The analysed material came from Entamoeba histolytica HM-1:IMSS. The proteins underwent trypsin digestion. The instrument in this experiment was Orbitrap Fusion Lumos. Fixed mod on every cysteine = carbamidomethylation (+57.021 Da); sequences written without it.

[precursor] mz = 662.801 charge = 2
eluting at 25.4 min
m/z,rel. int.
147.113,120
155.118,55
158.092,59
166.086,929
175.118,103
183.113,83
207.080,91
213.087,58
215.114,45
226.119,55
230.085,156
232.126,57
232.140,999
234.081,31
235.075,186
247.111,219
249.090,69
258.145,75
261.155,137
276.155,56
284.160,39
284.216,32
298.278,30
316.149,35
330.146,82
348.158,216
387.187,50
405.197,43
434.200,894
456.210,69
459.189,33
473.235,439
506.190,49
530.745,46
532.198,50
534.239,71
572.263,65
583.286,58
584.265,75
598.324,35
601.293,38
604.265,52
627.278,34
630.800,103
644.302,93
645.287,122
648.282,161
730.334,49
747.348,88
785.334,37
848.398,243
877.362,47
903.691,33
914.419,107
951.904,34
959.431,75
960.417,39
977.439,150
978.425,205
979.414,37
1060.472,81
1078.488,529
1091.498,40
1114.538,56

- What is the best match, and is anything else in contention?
  VM(ox)TETVNEEEK
Conf.: secure, 99%

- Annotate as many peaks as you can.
  y1 +K (147.113), y2 +E (276.155), y3 +E (405.197), y4 +E (534.239), y5 +N (648.282), y6 +V (747.348), y7 +T (848.398), y8 +E (977.439), y9 +T (1078.488), b2 +VM(ox) (247.111), b3 +T (348.158), y2-H2O (258.145), y3-H2O (387.187), y8-H2O (959.431), y8-NH3 (960.417), y9-H2O (1060.472), y9-H2O^2+ (530.745), y10-H2O^2+ (604.265), b2-CH4SO (183.113), b3-CH4SO (284.160), b3-H2O (330.146), b4-H2O (459.189), parent-CH4SO^2+ (630.800)
Probably mixed in: M(ox)SITM(ox)EQPDNK (2+), giving b2 (235.075), y2 (261.155), y4 (473.235), y5 (601.293), y6 (730.334), y9 (1091.498)